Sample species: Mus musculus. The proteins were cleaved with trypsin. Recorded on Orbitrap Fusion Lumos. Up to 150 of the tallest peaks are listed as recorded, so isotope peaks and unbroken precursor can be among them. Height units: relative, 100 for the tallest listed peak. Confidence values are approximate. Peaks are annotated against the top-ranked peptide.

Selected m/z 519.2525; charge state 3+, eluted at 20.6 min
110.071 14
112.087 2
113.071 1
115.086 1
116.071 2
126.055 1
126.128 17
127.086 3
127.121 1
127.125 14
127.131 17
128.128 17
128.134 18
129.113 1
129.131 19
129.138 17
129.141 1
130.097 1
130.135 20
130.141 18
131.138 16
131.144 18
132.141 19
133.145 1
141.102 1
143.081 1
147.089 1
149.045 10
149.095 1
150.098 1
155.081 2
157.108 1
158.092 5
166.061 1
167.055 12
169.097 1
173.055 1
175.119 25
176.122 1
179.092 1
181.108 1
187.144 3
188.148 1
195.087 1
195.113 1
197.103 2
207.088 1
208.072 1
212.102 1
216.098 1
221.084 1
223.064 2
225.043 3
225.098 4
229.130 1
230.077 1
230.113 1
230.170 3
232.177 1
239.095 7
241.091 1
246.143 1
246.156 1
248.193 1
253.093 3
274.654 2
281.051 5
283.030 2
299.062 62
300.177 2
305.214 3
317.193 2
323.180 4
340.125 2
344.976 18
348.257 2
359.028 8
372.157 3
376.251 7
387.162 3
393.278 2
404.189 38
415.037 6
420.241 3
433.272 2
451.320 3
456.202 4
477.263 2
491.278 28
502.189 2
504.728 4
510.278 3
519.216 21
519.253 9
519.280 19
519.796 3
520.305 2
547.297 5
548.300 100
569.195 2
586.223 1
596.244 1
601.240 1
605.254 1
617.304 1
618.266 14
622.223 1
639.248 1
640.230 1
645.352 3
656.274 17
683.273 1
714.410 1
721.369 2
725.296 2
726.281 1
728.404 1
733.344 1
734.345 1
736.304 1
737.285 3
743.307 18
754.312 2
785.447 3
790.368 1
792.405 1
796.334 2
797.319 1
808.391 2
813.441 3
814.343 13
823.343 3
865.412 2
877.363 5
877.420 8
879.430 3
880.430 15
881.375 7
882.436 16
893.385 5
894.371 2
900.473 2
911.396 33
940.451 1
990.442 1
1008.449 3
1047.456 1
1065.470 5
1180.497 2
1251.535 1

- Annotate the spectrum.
  y1	175.119
y4	404.189
y6	656.274
y7	743.307
y7(2+)	372.157
y8	814.343
y9	911.396
y9(2+)	456.202
y10	1008.449
y10(2+)	504.728
y11	1065.470
y12	1180.497
b1	376.251
b2	491.278
b3	548.300
b4	645.352
b6	813.441
b7	900.473
y1-H2O	157.108
y1-NH3	158.092
y4-NH3	387.162
y5-NH3	502.189
y6-NH3	639.248
y7-H2O	725.296
y7-NH3	726.281
y8-H2O	796.334
y8-NH3	797.319
y9-H2O	893.385
y9-NH3	894.371
y10-H2O	990.442
y11-H2O	1047.456
a1	348.257
a6	785.447
prec(3+)	519.253
internal GP-CO	127.086
internal PA-CO	141.102
internal GP	155.081
internal PA	169.097
internal DG	173.055
internal PP	195.113
internal SH-CO	197.103
internal SH-H2O	207.088
internal SH	225.098
internal DGG	230.077
internal HD	253.093
internal SHD	340.125
immonium H	110.071
immonium R-NH3	112.087
immonium R	129.113
intact tag	305.214
reporter ion	126.128
reporter ion	127.121
reporter ion	127.125
reporter ion	127.131
reporter ion	128.128
reporter ion	128.134
reporter ion	129.131
reporter ion	129.138
reporter ion	129.141
reporter ion	130.135
reporter ion	130.141
reporter ion	131.138
reporter ion	131.144
reporter ion	132.141
reporter ion	133.145
y1 isotope	176.122

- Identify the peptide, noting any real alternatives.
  {"[TMTpro]-ADGPPASHDGGDR": 0.99}

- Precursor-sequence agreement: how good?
  A theoretical m/z of 519.2522 puts the error at +0.6 ppm.